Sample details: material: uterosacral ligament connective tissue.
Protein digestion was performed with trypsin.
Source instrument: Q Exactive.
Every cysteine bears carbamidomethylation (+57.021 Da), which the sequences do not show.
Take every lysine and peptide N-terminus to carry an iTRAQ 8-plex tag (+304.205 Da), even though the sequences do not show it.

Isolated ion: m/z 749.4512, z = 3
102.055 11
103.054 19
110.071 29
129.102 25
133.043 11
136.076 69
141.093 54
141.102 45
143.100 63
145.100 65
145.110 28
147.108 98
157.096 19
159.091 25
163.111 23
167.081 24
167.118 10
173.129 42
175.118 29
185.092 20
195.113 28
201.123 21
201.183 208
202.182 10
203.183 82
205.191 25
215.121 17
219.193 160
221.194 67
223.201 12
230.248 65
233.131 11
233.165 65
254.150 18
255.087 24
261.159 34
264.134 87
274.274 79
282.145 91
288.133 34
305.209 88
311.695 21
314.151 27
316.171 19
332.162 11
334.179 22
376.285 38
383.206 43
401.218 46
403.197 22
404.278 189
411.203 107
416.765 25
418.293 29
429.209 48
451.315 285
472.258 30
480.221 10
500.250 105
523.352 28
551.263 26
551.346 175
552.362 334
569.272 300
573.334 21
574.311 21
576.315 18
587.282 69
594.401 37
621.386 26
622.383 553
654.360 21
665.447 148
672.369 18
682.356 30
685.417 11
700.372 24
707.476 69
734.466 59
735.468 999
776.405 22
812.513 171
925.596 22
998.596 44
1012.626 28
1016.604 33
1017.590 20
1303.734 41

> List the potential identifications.
VFAIPPSFASIFLTK
Conf.: confident

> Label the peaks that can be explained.
mz,ion
451.315,y1
552.362,y2
665.447,y3
812.513,y4
925.596,y5
1012.626,y6
404.278,b1
551.346,b2
622.383,b3
735.468,b4
1016.604,b7
998.596,b7-H2O
1303.734,b10-H2O
376.285,a1
523.352,a2
707.476,a4
157.096,internal PS-CO
167.081,internal PS-H2O
167.118,internal PP-CO
173.129,internal SI-CO
185.092,internal PS
195.113,internal PP
201.123,internal SI
233.165,internal IF-CO
261.159,internal IF
264.134,internal PPS-H2O
282.145,internal PPS
403.197,internal PSFA
429.209,internal PPSF
500.250,internal PPSFA
587.282,internal PPSFAS
305.209,cleaved tag